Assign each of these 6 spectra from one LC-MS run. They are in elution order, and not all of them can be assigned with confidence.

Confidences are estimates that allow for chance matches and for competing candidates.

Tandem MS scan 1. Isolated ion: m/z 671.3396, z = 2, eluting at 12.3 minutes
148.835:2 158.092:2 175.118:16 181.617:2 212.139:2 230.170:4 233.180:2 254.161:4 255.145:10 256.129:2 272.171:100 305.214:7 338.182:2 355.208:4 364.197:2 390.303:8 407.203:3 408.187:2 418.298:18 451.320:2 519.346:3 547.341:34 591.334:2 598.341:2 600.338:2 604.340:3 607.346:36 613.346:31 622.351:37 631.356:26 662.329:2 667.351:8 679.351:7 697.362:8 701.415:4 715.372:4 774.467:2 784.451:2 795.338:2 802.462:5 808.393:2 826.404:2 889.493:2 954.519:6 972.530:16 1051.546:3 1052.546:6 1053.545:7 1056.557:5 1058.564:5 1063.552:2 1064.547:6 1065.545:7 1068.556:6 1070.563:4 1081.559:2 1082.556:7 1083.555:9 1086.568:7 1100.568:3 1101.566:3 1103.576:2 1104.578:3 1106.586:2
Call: [TMTpro]-IEPGTST[Phospho]PR
ID confidence: 99%
Assigned peaks:
mz,ion
175.118,y1+ +R
272.171,y2+ +P
795.338,y7+
418.298,b1+ +[TMTpro]-I
547.341,b2+ +E
701.415,b4+ +PG
802.462,b5+ +T
889.493,b6+ +S
158.092,y1-NH3+
254.161,y2-H2O+
255.145,y2-NH3+
355.208,y3-H3PO4+
697.362,y7-H3PO4+
826.404,y8-H3PO4+
784.451,b5-H2O+
972.530,b7-H3PO4+
390.303,a1+
519.346,a2+
774.467,a5+
622.351,precursor-H3PO4++
662.329,precursor-H2O++
256.129,internal PGT
305.214,intact tag

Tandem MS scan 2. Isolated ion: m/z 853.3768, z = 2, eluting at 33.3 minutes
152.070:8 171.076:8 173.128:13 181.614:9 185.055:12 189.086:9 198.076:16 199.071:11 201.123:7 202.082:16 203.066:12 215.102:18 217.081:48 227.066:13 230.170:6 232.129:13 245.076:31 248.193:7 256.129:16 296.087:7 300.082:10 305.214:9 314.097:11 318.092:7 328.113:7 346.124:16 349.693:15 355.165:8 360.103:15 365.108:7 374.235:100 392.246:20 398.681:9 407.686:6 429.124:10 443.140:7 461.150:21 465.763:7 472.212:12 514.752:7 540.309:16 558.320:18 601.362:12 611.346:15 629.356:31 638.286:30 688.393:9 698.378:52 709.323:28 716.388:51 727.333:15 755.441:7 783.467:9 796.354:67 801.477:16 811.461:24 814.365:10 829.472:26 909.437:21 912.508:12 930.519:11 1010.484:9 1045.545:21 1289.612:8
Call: [TMTpro]-S[Phospho]PSASITDEDSNV
ID confidence: 99%
Assigned peaks:
mz,ion
232.129,y2+ +NV
472.212,b1+ +[TMTpro]-S[Phospho]
727.333,b4+ +PSA
814.365,b5+ +S
215.102,y2-NH3+
558.320,b3-H3PO4+
638.286,b3-H2O+
629.356,b4-H3PO4+
709.323,b4-H2O+
716.388,b5-H3PO4+
796.354,b5-H2O+
829.472,b6-H3PO4+
909.437,b6-H2O+
930.519,b7-H3PO4+
1010.484,b7-H2O+
1045.545,b8-H3PO4+
1289.612,b10-H3PO4+
256.129,internal PSA
328.113,internal TDE-H2O
346.124,internal TDE
360.103,internal DED
461.150,internal TDED
305.214,intact tag

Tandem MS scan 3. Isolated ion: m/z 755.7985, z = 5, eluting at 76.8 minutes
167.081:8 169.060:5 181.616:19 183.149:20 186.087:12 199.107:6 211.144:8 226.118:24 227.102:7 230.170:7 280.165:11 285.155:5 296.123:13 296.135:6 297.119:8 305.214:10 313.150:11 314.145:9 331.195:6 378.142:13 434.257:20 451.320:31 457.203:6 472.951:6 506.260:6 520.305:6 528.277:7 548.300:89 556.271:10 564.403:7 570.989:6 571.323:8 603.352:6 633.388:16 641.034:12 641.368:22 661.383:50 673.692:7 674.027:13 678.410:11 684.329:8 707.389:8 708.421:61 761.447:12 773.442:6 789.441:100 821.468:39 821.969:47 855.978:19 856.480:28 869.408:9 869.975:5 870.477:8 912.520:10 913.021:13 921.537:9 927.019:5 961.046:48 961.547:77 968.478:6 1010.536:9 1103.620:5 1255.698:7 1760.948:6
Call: [TMTpro]-ENLQPQSSGVQGQVPIS[Phospho]PEPLQRPEMLK[TMTpro]
ID confidence: 90%
Assigned peaks:
mz,ion
451.320,y1+ +K[TMTpro]
564.403,y2+ +L
921.537,y5+ +PEM
603.352,y7++ +QR
708.421,y9++ +PL
821.468,y11++ +PE
673.692,y14+++ +PIS[Phospho]
434.257,b1+ +[TMTpro]-E
548.300,b2+ +N
661.383,b3+ +L
789.441,b4+ +Q
855.978,y12-H3PO4++
912.520,y13-H3PO4++
961.046,y14-H3PO4++
520.305,a2+
633.388,a3+
761.447,a4+
183.149,internal PI-CO
186.087,internal QG
199.107,internal PE-CO
211.144,internal PI
226.118,internal QP
227.102,internal PE
285.155,internal GVQ
313.150,internal PQS
314.145,internal QGQ
378.142,internal PIS[Phospho]
457.203,internal PQSSG
556.271,internal PQSSGV
305.214,intact tag
674.027,y14+++ iso1
821.969,y11++ iso1
856.480,y12-H3PO4++ iso1
913.021,y13-H3PO4++ iso1
961.547,y14-H3PO4++ iso1

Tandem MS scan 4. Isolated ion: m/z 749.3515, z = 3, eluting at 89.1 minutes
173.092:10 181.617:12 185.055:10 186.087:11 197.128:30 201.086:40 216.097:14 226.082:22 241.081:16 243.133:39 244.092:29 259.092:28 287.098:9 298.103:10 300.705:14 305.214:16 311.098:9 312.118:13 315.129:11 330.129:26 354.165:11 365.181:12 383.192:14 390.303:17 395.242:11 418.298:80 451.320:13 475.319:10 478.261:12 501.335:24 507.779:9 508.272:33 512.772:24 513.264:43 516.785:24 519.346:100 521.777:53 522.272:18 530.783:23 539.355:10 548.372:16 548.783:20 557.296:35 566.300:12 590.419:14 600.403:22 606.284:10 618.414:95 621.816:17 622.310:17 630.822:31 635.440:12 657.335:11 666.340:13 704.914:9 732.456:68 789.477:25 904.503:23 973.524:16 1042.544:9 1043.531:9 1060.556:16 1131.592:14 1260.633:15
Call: [TMTpro]-ITVNGDS[Phospho]SAEAEELANEI
ID confidence: 80%
Other candidates: [TMTpro]-ITVNGDSS[Phospho]AEAEELANEI [20%]
Positional isomers that this scan does not fully resolve.
Assigned peaks under the best match:
mz,ion
418.298,b1+ +[TMTpro]-I
519.346,b2+ +T
618.414,b3+ +V
732.456,b4+ +N
789.477,b5+ +G
904.503,b6+ +D
243.133,y2-H2O+
501.335,b2-H2O+
600.403,b3-H2O+
973.524,b7-H3PO4+
1060.556,b8-H3PO4+
1131.592,b9-H3PO4+
1260.633,b10-H3PO4+
390.303,a1+
590.419,a3+
287.098,internal NGD
312.118,internal EAE-H2O
315.129,internal ANE
330.129,internal EAE
305.214,intact tag

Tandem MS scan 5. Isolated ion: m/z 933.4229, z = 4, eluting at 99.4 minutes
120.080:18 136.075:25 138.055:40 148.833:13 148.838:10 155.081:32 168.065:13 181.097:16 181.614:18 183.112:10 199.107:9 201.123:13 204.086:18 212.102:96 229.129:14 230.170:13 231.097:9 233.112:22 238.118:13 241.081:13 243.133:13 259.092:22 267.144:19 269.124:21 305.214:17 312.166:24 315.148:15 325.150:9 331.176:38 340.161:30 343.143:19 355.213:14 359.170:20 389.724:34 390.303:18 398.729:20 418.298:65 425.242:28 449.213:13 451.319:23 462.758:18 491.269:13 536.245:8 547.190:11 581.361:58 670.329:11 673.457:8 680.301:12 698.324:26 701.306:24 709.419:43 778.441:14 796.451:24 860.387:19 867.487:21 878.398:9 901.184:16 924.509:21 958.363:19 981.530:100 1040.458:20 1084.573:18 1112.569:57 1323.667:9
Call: [TMTpro]-LYQSAGGMPGGMPGGFPGGGAPPSGGAS[Phospho]SGPTIEEVD
ID confidence: 25%
Other candidates: [TMTpro]-LYQSAGGMPGGMPGGFPGGGAPPSGGASS[Phospho]GPTIEEVD [25%]; [TMTpro]-LYQSAGGMPGGMPGGFPGGGAPPS[Phospho]GGASSGPTIEEVD [20%]; [TMTpro]-LYQSAGGMPGGMPGGFPGGGAPPSGGASSGPT[Phospho]IEEVD [20%]
Positional isomers that this scan does not fully resolve.
Assigned peaks under the best match:
mz,ion
233.112,y2+ +VD
418.298,b1+ +[TMTpro]-L
581.361,b2+ +Y
709.419,b3+ +Q
796.451,b4+ +S
867.487,b5+ +A
924.509,b6+ +G
981.530,b7+ +G
1112.569,b8+ +M
1323.667,b11+ +PGG
778.441,b4-H2O+
390.303,a1+
1084.573,a8+
212.102,internal PGG
269.124,internal PGGG
340.161,internal PGGGA
343.143,internal GGMP
359.170,internal PGGF
120.080,immonium F
136.075,immonium Y
305.214,intact tag

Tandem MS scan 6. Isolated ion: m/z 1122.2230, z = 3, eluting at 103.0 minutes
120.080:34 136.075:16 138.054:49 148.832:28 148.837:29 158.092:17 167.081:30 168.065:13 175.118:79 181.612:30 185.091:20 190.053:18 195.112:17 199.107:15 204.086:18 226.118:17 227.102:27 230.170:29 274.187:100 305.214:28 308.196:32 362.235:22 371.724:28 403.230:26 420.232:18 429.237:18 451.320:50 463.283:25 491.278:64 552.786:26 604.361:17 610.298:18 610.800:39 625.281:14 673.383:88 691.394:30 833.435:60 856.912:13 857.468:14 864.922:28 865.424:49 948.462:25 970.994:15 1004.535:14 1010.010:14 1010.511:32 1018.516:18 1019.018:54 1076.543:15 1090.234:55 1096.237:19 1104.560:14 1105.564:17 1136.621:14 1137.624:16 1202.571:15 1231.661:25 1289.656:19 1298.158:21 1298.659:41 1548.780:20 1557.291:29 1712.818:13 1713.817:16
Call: [TMTpro]-GELSPS[Phospho]FLNPPLPPSIDDRDLSTEEVR
ID confidence: 80%
Other candidates: [TMTpro]-GELS[Phospho]PSFLNPPLPPSIDDRDLSTEEVR [15%]
Positional isomers that this scan does not fully resolve.
Assigned peaks under the best match:
mz,ion
175.118,y1+ +R
274.187,y2+ +V
403.230,y3+ +E
833.435,y7+
948.462,y8+ +D
1104.560,y9+ +R
552.786,y9++
610.298,y10++ +D
864.922,y15++
1018.516,y18++ +PPL
362.235,b1+ +[TMTpro]-G
491.278,b2+ +E
604.361,b3+ +L
691.394,b4+ +S
158.092,y1-NH3+
1202.571,y10-NH3+
1010.010,y18-NH3++
673.383,b4-H2O+
857.468,b6-H3PO4+
1004.535,b7-H3PO4+
1231.661,b9-H3PO4+
463.283,a2+
167.081,internal SP-H2O
185.091,internal SP
195.112,internal PP
308.196,internal PPL
625.281,internal PPSIDD
120.080,immonium F
305.214,intact tag
865.424,y15++ iso1
1010.511,y18-NH3++ iso1
1105.564,y9+ iso1

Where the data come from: The sample is from Homo sapiens. Recorded for this sample: strain: RPE1; material: cells; tmt mix: wild type and Cdh1 mutant, barasertib and untreated. Proteolysis: trypsin. Spectra were acquired by HCD fragmentation; the instrument was Orbitrap Eclipse.